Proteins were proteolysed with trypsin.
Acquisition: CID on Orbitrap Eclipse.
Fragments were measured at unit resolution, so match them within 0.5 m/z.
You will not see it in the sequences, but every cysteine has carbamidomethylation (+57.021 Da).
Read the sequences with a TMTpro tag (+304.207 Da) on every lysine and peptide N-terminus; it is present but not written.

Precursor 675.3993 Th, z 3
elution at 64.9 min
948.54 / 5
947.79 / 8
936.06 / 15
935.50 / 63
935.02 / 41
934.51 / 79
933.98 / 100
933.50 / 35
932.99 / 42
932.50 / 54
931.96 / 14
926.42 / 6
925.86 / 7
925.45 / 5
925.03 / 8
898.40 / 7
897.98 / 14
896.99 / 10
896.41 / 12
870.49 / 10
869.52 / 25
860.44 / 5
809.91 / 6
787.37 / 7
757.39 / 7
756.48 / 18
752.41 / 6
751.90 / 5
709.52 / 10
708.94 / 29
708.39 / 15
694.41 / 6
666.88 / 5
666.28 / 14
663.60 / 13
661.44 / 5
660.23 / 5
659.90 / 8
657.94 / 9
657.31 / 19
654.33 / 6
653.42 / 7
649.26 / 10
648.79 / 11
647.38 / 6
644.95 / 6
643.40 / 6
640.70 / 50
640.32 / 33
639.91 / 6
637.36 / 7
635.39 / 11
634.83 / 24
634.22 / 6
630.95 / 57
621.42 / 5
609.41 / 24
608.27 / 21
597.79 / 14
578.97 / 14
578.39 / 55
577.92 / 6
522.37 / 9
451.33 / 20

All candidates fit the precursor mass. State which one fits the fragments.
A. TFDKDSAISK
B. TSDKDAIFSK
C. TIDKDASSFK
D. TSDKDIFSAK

TSDKDIFSAK, listed as D.

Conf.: 99%
Peak identities: y1 451.33; y2 522.37; b5++ 578.39; b3 608.27; y3 609.41; b6++ 634.83; b7++ 708.39; b8++ 751.90; y4 756.48; y4 iso1 757.39; y5 869.52; y5 iso1 870.49